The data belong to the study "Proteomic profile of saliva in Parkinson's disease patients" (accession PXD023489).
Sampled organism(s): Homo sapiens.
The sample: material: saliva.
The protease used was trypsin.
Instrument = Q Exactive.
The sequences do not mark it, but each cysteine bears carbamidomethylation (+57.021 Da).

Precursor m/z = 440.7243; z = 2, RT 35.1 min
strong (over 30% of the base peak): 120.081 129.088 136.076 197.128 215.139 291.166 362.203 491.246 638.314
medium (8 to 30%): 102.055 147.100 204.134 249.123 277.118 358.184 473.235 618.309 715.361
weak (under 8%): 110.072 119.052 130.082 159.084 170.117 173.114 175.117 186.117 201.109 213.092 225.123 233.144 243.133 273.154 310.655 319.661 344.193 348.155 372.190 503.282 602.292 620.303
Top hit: LEFTEKN
Probability correct: 0.30
Next best: ELFEQSK [0.10]
Fragment annotation for the first candidate: immonium E 102.055 | immonium F 120.081 | a2 215.139 | b2-18 225.123 | b2 243.133 | int. FT 249.123 | int. EF 277.118 | y5-18^2 310.655 | y5^2 319.661 | a3 362.203 | b3-18 372.190 | b4-18 473.235 | b4 491.246 | b5-18 602.292 | b5 620.303 | y5 638.314